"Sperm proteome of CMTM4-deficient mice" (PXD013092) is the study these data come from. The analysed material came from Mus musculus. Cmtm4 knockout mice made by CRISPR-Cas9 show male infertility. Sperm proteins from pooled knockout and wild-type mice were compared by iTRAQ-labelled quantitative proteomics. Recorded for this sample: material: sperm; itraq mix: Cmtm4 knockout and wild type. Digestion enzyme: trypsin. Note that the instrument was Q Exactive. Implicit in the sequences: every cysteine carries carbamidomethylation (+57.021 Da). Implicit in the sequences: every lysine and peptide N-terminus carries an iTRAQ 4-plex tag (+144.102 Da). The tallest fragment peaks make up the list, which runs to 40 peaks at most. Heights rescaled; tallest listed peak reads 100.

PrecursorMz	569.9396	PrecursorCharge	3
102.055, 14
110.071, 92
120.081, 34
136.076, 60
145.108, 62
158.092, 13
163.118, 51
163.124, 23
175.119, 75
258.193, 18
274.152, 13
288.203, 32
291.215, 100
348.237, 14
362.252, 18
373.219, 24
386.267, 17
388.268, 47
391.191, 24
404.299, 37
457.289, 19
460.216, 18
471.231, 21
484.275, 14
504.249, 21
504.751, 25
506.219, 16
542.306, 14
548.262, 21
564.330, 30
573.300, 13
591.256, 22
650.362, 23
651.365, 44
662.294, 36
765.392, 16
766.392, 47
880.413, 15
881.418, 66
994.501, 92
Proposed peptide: EDAMAMVDHCLK, very high
Modifications: only the fixed ones | Elemental formula: C65[13C]6H118N18[15N]2O22S3 | Explained intensity: 32% | Cleavages seen: 7 of 11
Peaks accounted for: immonium E 102.055, immonium H 110.071, whole tag 145.108, b1 274.152, y1 291.215, y2 404.299, b3 460.216, y3 564.330, b4 591.256, b5 662.294